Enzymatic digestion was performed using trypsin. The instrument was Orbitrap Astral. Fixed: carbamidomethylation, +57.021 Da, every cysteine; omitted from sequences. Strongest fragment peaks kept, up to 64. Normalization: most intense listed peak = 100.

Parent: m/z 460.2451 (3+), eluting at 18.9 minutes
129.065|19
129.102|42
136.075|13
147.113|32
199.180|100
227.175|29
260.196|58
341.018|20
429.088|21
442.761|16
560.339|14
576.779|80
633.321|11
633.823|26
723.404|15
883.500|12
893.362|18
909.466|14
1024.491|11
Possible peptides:
#1 LLGADGEYGKDLK: 0.99
PTMs: none | Formula: C61H99N15O21 | Monoisotopic mass: 1377.7140 Da | Precursor error: -0.4 ppm | Bond coverage: 8 of 12 | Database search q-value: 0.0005 | Precursor neutral mass: 1377.713 Da
Annotation: 199.180 [a2], 576.779 [y11++], 260.196 [y2], 129.102 [y1-H2O], 147.113 [y1], 227.175 [b2], 129.065 [int(GA)], 723.404 [y6], 909.466 [y8], 560.339 [y5], 136.075 [immonium Y], 1024.491 [y9], 633.321 [y12++]